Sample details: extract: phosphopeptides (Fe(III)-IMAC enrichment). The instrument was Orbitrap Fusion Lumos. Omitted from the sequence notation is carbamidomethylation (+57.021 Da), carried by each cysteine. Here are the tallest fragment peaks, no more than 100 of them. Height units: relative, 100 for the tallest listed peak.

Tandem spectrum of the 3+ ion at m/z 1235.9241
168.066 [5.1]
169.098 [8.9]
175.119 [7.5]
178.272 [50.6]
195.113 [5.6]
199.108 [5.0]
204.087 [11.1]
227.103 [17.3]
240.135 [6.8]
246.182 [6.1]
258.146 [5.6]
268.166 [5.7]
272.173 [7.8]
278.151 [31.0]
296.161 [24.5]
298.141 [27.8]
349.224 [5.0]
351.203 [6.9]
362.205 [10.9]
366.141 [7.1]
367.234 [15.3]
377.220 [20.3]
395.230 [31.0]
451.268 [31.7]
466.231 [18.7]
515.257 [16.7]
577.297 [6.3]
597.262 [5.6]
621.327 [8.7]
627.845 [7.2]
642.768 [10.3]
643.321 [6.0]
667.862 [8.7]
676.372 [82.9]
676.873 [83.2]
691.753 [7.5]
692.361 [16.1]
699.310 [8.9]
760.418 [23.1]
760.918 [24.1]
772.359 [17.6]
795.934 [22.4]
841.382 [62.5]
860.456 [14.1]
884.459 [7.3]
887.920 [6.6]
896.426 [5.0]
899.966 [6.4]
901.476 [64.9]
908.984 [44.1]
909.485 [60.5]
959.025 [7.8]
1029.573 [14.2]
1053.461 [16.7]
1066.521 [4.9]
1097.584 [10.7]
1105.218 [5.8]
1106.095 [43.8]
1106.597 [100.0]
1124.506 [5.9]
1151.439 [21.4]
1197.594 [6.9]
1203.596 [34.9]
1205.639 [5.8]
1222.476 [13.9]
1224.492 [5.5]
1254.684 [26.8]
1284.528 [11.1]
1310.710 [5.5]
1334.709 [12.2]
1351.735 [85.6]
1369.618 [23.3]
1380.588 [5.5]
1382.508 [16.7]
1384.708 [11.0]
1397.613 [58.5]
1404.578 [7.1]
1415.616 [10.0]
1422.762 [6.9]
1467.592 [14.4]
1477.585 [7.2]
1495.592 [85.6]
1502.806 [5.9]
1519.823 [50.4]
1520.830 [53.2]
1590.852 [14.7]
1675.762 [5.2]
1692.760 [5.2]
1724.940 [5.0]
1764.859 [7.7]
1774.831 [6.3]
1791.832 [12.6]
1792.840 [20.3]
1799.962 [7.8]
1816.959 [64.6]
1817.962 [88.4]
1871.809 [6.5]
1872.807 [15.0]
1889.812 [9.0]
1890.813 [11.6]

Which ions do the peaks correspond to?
{"y21 2+ iso1": 1106.597, "y17 iso1": 1817.962, "y12": 1351.735, "b13": 1495.592, "y12 2+ iso1": 676.873, "y12 2+": 676.372, "y8": 901.476, "y17": 1816.959, "b8-H3PO4": 841.382, "y17 2+ iso1": 909.485, "b13-H3PO4": 1397.613, "y14 iso1": 1520.830, "y14": 1519.823, "y17 2+": 908.984, "y21 2+": 1106.095, "internal-PPQK": 451.268, "internal-PPTV": 395.230, "internal-PPT-H2O": 278.151, "internal-PEA": 298.141, "y11": 1254.684, "internal-PPT": 296.161, "y14 2+ iso1": 760.918, "y14 2+": 760.418, "y15 2+": 795.934, "b10": 1151.439, "b17-H3PO4 iso1": 1792.840, "internal-PEAPA": 466.231, "b7": 772.359, "internal-PE": 227.103, "b5": 515.257, "b10-H3PO4": 1053.461, "b12": 1382.508, "y15": 1590.852, "a13": 1467.592, "y9": 1029.573, "y16 2+": 860.456, "b11": 1222.476, "b17-H3PO4": 1791.832, "y12-NH3": 1334.709, "b17 iso1": 1890.813, "b12-H3PO4": 1284.528, "y3": 362.205, "y21-NH3 2+": 1097.584, "b12-H3PO4 2+": 642.768, "b17": 1889.812, "b13-H3PO4 2+": 699.310, "b2-H2O": 169.098, "y12-NH3 2+": 667.862, "internal-PPTVPE": 621.327, "b12 2+": 691.753, "b13-H2O": 1477.585, "y11 2+": 627.845, "y13": 1422.762, "internal-APA": 240.135, "b17-H2O": 1871.809, "y5": 577.297, "b6": 643.321, "b11-H3PO4": 1124.506, "y14-NH3": 1502.806, "internal-PP": 195.113, "y2-NH3": 258.146, "b16-H3PO4": 1692.760, "internal-PT": 199.108, "b17-H3PO4 2+": 896.426}

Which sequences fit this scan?
VSRGDQES[Phospho]PDACLPPTVPEAPAPPQKPLNSQSQK [almost certain]

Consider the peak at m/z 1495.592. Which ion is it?
The m/z 1495.592 peak is b13, meaning the first 13 residues (VSRGDQESPDACL), charge 1+.

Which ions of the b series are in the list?
b5, b6, b7, b10, b11, b12, b13 and b17.

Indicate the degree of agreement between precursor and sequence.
0.0 ppm, based on a calculated m/z of 1235.9241.